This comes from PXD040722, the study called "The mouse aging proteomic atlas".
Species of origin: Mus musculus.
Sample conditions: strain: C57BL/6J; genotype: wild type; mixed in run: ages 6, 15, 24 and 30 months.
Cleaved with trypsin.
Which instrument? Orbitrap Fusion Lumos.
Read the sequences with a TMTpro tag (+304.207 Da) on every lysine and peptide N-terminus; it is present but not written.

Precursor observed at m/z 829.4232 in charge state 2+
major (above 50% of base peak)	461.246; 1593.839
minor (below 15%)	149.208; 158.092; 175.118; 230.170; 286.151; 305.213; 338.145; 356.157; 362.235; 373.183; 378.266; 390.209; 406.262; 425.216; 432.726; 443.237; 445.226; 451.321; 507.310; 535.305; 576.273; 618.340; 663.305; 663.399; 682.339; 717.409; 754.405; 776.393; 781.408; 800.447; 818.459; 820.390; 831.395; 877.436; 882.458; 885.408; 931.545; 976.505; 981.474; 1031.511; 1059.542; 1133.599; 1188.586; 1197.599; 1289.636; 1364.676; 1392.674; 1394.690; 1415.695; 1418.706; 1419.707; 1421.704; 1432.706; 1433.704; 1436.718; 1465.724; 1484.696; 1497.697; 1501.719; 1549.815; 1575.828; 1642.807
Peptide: TEM[Oxidation]VTISDASQR 0.99
Molecular formula: C61[13C]7H117N17[15N]2O26S
Theoretical neutral mass: 1656.8313 Da
Precursor error: +0.3 ppm
Bonds covered: 10 of 11
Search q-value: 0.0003
Organism: Mus musculus
Precursor neutral mass: 1656.832 Da
Order not fixed by the main ion series: S10-Q11
Peak assignments:
- 461.246: y(4)
- 175.118: y(1)
- 1059.542: y(10)-CH4SO
- 776.393: y(7)
- 1133.599: b(8)-CH4SO
- 406.262: b(1)
- 305.213: cleaved tag
- 1188.586: y(11)-CH4SO
- 818.459: b(5)-CH4SO
- 535.305: b(2)
- 877.436: y(8)
- 717.409: b(4)-CH4SO
- 507.310: a(2)
- 976.505: y(9)
- 663.305: y(6)
- 618.340: b(3)-CH4SO
- 286.151: y(2)-NH3
- 1197.599: b(8)
- 882.458: b(5)
- 373.183: y(3)-NH3
- 378.266: a(1)
- 158.092: y(1)-NH3
- 682.339: b(3)
- 576.273: y(5)
- 1465.724: b(11)-H2O
- 931.545: b(6)-CH4SO
- 781.408: b(4)
- 443.237: y(4)-H2O
- 390.209: y(3)